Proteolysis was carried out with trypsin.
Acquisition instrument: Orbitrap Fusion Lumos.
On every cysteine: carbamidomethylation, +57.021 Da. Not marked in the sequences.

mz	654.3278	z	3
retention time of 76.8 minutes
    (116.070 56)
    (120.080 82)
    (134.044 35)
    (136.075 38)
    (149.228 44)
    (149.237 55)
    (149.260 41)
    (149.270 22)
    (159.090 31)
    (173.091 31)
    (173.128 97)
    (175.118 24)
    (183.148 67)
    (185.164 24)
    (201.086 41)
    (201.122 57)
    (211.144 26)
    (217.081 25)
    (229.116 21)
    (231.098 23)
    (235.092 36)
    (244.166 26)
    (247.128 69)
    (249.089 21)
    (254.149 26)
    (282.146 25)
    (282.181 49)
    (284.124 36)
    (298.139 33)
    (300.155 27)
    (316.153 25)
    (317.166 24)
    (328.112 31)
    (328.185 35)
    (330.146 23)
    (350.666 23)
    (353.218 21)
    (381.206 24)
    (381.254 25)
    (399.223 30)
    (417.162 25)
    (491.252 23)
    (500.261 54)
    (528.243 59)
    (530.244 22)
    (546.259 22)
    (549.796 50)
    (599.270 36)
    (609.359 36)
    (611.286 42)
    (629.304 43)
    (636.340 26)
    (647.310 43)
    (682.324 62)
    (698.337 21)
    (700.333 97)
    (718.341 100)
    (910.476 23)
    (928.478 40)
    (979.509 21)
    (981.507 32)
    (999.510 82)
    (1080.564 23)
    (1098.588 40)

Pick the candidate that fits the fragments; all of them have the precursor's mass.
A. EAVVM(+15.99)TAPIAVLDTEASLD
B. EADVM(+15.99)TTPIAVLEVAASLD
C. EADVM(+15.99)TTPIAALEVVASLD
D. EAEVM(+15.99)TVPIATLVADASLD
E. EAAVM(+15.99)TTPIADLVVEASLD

Chosen: A (EAVVM(+15.99)TAPIAVLDTEASLD). b and y ions matched in the spectrum: 11 for A, 3 for B, 3 for C, 3 for D and 3 for E.

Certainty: 99%
Peak identities:
- y1, 134.044
- a2, 173.091
- b2, 201.086
- y2-H2O, 229.116
- y2, 247.128
- b3-H2O, 282.146
- internal API, 282.181
- b3, 300.155
- y3-H2O, 316.153
- internal VLD, 328.185
- internal APIA, 353.218
- b4-H2O, 381.206
- b4, 399.223
- internal DTEA, 417.162
- b5-H2O, 528.243
- b5, 546.259
- internal PIAVLD, 609.359
- b6-H2O, 629.304
- b6, 647.310
- b7-H2O, 700.333
- b7, 718.341
- b9-H2O, 910.476
- b9, 928.478
- b10-H2O, 981.507
- b10, 999.510
- b11-H2O, 1080.564
- b11, 1098.588